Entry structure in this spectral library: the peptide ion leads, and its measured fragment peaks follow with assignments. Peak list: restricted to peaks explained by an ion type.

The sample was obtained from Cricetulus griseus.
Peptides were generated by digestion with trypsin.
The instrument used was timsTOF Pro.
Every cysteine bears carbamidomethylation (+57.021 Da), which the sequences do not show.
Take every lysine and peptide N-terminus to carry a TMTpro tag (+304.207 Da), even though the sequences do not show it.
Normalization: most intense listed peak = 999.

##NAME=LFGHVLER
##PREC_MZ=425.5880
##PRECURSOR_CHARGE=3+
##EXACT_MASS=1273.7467
mz & intensity & Annotation \\
110.072 & 999 & imm. H \\
120.080 & 654 & imm. F \\
304.164 & 15 & y2 \\
305.215 & 64 & intact tag \\
342.154 & 40 & internal FGH \\
390.304 & 105 & a1 \\
400.219 & 24 & y3-NH3 \\
417.247 & 32 & y3 \\
418.297 & 117 & b1 \\
499.285 & 18 & y4-NH3 \\
516.312 & 102 & y4 \\
537.364 & 22 & a2 \\
565.366 & 39 & b2 \\
622.385 & 53 & b3 \\
710.389 & 16 & y6 \\
Estimated confidence: 0.99